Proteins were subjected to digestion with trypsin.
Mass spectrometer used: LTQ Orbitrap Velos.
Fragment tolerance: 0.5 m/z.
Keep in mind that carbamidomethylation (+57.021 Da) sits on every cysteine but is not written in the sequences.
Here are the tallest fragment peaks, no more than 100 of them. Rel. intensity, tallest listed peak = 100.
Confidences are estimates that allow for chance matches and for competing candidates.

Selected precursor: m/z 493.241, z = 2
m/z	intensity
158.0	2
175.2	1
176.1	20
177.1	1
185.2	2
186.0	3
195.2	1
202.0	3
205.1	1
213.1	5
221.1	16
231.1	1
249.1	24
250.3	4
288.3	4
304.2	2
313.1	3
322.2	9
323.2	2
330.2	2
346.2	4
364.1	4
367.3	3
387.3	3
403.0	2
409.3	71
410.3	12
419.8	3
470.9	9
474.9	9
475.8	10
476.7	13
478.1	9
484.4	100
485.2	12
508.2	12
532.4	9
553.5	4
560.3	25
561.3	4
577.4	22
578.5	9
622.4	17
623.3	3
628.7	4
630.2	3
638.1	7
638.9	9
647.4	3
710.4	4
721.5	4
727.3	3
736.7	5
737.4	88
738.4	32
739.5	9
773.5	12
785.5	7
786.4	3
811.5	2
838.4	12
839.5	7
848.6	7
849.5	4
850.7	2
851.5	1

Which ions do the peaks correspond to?
y1 at 175.2, y2 at 322.2, y3 at 409.3, y4 at 508.2, y5 at 622.4, y6 at 737.4, y7 at 838.4, y7^2+ at 419.8, b2 at 249.1, b3 at 364.1, b4 at 478.1, b5 at 577.4, b7 at 811.5, y2-18 at 304.2, b2-18 at 231.1, b3-18 at 346.2, b5-17 at 560.3, b6-17 at 647.4, a2 at 221.1, precursor-18^2+ at 484.4, y3 13C at 410.3, b5-17 13C at 561.3, b5 13C at 578.5, y5 13C at 623.3, y6 13C at 738.4, y7 13C at 839.5

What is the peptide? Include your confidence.
FTDNVSFR
P(correct): 99%
Could also be: none in contention